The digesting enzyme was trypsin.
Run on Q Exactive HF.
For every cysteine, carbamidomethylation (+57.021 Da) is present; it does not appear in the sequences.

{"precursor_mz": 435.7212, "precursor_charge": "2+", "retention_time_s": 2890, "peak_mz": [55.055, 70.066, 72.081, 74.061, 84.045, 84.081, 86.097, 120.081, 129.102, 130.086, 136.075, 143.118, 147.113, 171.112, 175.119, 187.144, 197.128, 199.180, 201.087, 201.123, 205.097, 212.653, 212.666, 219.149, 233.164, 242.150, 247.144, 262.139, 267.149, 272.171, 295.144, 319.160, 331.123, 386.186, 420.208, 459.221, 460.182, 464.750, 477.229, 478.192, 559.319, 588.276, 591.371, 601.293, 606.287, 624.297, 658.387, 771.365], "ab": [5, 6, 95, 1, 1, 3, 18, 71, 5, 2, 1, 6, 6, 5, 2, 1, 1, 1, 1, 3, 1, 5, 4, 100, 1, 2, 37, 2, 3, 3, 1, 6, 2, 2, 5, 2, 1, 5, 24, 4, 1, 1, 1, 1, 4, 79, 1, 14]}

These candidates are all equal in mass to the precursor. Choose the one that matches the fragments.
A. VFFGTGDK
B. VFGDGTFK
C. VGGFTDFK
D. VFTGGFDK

Candidate A, VFFGTGDK. Matched b and y ions per candidate: 9 for A, 5 for B, 3 for C and 6 for D.

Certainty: 0.99
Interpreted peaks: 72.081 Imm-V, 74.061 Imm-T, 84.081 Imm-K-NH3, 120.081 Imm-F, 129.102 y1-H2O, 130.086 y1-NH3, 147.113 y1, 205.097 internal FG, 219.149 a2, 247.144 b2, 262.139 y2, 267.149 internal FF-CO, 295.144 internal FF, 319.160 y3, 331.123 internal GTGD, 386.186 y7^2, 420.208 y4, 459.221 y5-H2O, 477.229 y5, 606.287 y6-H2O, 624.297 y6, 771.365 y7